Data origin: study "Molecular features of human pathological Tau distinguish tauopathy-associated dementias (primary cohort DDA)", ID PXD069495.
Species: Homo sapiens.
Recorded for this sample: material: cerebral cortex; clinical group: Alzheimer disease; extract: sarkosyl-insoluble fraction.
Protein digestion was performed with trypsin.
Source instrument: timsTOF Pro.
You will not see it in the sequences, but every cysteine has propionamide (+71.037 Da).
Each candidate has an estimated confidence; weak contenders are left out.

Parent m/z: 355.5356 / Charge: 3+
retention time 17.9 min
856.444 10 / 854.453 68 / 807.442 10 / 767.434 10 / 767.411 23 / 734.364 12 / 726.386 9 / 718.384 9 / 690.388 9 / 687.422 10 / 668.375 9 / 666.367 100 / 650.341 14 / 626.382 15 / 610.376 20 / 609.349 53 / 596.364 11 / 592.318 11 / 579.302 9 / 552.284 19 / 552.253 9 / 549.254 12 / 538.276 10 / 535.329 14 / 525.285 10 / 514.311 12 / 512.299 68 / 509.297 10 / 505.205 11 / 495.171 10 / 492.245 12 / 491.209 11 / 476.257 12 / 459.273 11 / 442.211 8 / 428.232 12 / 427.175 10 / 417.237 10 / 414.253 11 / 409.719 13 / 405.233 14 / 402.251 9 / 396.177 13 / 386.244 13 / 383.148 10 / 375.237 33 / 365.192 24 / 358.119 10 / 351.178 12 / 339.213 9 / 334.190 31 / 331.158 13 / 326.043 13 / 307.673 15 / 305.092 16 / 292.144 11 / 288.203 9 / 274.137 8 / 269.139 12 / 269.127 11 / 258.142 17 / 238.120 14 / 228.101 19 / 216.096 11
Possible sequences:
1. LPSTGPHSLR, near certain, 99%
Modified residues: none | Calculated mass: 1063.5774 Da | Bonds covered: 8 of 9 | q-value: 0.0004 | Taxon: Homo sapiens | Observed mass: 1063.585 Da | Peptide ends: one end was not made by the enzyme | Order taken from the database: L9-R10
Assignments:
mz,ion
288.203,y2
375.237,y3
512.299,y4
609.349,y5
666.367,y6
767.411,y7
854.453,y8
476.257,y9++
592.318,y5-NH3
292.144,int(GPH)